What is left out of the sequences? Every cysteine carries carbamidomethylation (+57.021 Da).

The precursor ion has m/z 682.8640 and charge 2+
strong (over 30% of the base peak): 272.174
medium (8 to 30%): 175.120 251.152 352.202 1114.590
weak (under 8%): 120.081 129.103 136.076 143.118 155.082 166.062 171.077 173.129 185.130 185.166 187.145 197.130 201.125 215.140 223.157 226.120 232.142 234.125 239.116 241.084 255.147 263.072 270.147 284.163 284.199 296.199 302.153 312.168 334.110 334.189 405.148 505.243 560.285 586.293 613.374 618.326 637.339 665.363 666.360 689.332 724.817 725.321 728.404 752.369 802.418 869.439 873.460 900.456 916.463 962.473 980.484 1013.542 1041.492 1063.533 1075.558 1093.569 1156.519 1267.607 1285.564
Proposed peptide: LHTLGDN(+0.98)LLDPR
Est. probability: 0.99
Mods: deamidation on N7 | Chemical formula: C59H97N17O20 | Monoisotopic mass: 1363.7096 Da | Error: +2.8 ppm | Matched intensity: 57% | Cleavages seen: 7 of 11 | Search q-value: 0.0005 | Stretches of unproven order: L1-H2, G5-D6, L8-D10
Fragment assignments: 175.120 is y1; 187.145 is int TL-CO; 197.130 is int TL-H2O; 215.140 is int TL; 223.157 is a2; 239.116 is int HT; 251.152 is b2; 255.147 is y2-NH3; 272.174 is y2; 334.189 is b3-H2O; 352.202 is b3; 613.374 is y5; 637.339 is b6; 728.404 is y6; 752.369 is b7; 900.456 is y8; 1013.542 is y9; 1075.558 is b10-H2O; 1093.569 is b10; 1114.590 is y10

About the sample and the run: Material from Homo sapiens was analysed. Conditions of this sample: material: decellularized lung tissue. The protease here was trypsin. MS/MS on Orbitrap Fusion Lumos, fragmentation by HCD.